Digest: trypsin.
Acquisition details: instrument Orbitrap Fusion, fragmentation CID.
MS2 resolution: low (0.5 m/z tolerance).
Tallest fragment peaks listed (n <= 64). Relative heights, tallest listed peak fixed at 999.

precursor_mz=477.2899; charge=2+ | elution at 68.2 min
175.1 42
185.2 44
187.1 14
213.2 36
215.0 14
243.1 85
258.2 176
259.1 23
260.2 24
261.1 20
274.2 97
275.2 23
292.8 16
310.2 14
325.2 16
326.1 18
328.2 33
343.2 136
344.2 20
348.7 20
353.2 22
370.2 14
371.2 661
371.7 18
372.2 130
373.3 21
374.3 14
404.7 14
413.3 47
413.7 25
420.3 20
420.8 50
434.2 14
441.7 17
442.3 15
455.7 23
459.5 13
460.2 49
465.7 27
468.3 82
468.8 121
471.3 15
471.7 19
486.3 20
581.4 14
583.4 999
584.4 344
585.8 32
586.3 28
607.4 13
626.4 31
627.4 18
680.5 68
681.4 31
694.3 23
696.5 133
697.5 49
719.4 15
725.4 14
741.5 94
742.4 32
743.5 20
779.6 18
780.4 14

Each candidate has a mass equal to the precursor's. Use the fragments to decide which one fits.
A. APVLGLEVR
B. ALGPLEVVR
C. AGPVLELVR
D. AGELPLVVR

Choice D (AGELPLVVR). Match counts for b and y ions: 7 for A, 8 for B, 8 for C and 15 for D.

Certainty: 99%
Fragment assignments:
mz,ion
175.1,y1
258.2,b3
274.2,y2
343.2,a4
353.2,b4-H2O
371.2,b4
373.3,y3
413.3,y7++
468.3,b5
583.4,y5
584.4,y5 M+1
680.5,b7
681.4,b7 M+1
696.5,y6
697.5,y6 M+1